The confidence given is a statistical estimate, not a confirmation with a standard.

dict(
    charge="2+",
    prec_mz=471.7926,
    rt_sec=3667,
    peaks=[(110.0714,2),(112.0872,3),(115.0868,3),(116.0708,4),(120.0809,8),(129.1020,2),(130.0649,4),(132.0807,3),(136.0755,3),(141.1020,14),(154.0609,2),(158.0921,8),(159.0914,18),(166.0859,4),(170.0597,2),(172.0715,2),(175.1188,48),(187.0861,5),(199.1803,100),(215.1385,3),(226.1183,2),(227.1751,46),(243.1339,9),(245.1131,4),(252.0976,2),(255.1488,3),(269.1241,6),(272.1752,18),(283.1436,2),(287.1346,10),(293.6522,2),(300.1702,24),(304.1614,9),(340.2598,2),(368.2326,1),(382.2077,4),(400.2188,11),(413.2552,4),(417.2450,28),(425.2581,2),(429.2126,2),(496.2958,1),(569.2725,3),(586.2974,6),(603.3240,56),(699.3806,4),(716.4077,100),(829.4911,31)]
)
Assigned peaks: y1 +R 175.1188 | y2 +E 304.1614 | y3 +L 417.2450 | y4 +W 603.3240 | y5 +L 716.4077 | y6 +L 829.4911 | b2 +IL 227.1751 | b3 +L 340.2598 | y1-NH3 158.0921 | y2-NH3 287.1346 | y3-NH3 400.2188 | y4-NH3 586.2974 | y4-NH3++ 293.6522 | y5-NH3 699.3806 | a2 199.1803 | LE-CO internal 215.1385 | LE internal 243.1339 | LW-CO internal 272.1752 | LW internal 300.1702 | LLW internal 413.2552 | WLE internal 429.2126 | immonium R-NH3 112.0872 | immonium W 159.0914
Peptide: ILLWLER (99%)
Formula: C46H75N11O10
Calculated mass: 941.5698 Da
Cleavages seen: 6 of 6
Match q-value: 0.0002
Observed mass: 941.571 Da
Residues the ladder does not order: none

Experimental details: Origin (species): Synechococcus elongatus PCC 7942 = FACHB-805. The study examines how thylakoid membranes and photosynthetic complexes are formed in the cyanobacterium Synechococcus elongatus PCC 7942. Thylakoid biogenesis was modulated by light: cultures were grown 14 days under growth light or high light, then the high-light culture was moved to low light for 5 days. Thylakoid membrane proteomes were compared across these stages by label-free quantification. Sample details: strain: PCC 7942; material: isolated thylakoid membranes; genotype: wild type; medium: BG11; treatment: growth light (40 µmol photons m-2 s-1); time: 14 days. The proteins had been digested by trypsin. Spectra from Q Exactive.